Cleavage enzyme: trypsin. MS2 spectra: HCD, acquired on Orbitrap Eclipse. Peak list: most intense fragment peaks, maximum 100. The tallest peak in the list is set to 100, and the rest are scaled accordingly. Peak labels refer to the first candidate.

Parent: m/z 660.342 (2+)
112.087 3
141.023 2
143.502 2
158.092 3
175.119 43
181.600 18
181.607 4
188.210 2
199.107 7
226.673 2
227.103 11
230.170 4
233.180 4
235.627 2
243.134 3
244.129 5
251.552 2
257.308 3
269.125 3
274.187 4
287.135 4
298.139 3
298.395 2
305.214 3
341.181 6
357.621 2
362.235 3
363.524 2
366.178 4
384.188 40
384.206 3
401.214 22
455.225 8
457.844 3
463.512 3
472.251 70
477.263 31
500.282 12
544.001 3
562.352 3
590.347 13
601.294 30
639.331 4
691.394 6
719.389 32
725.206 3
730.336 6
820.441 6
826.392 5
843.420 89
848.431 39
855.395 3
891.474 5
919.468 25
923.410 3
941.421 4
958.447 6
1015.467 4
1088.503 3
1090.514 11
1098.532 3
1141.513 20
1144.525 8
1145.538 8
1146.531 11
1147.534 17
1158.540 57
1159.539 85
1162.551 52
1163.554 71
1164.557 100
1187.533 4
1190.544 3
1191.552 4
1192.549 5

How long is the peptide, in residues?
It has 9 residues.

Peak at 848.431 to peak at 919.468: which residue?
Delta = 71.037; match: alanine (A) (residue mass 71.037).

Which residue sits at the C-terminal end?
R, that is, arginine.

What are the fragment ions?
  175.119 y1
  401.214 y3
  472.251 y4
  601.294 y5
  730.336 y6
  843.420 y7
  958.447 y8
  362.235 b1
  477.263 b2
  590.347 b3
  719.389 b4
  848.431 b5
  919.468 b6
  158.092 y1-NH3
  287.135 y2-NH3
  384.188 y3-NH3
  455.225 y4-NH3
  826.392 y7-NH3
  941.421 y8-NH3
  562.352 a3
  691.394 a4
  820.441 a5
  891.474 a6
  199.107 internal PE-CO
  227.103 internal PE
  243.134 internal LE
  298.139 internal EAP
  112.087 immonium R-NH3
  305.214 whole tag

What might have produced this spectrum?
(tmtpro)-GDLEEAPER
Confidence: secure, 99%
Next best: -

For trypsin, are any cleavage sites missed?
No, none.

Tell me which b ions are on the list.
b1, b2, b3, b4, b5 and b6.

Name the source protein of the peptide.
Sodium-dependent phosphate transporter 1 (Slc20a1, Q61609), residues 326 to 334.

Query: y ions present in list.
y1, y3, y4, y5, y6, y7 and y8.